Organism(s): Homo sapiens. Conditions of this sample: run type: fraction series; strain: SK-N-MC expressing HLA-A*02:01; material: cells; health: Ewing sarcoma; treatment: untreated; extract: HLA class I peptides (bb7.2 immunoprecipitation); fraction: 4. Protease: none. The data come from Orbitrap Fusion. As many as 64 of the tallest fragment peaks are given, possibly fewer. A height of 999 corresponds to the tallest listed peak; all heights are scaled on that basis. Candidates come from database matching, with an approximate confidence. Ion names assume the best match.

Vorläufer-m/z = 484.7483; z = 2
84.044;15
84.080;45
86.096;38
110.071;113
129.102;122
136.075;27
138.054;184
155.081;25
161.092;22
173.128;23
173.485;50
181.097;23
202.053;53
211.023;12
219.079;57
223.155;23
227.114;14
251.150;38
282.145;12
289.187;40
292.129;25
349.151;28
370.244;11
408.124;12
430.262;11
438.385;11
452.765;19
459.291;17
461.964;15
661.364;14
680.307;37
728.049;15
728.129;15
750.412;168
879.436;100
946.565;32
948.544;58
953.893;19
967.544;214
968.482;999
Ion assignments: 161.092: y2 +AA | 289.187: y3 +K | 459.291: y5 +GL | 750.412: y7 +YQ | 219.079: b2 +AM[+15.9949] | 680.307: b6 | 879.436: b8 +KA | 155.081: b2-CH4SO | 968.482: prec | 84.044: immonium Q-NH3 | 84.080: immonium K-NH3 | 86.096: immonium L/I | 136.075: immonium Y
Sequence: AM[+15.9949]YQGLKAA 99%
Formula: C42H69N11O13S | Monoisotopic mass: 967.4797 Da | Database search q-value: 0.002 | Protein match: Ectonucleotide pyrophosphatase/phosphodiesterase family member 3 (ENPP3, O14638) | Position in protein: 259-267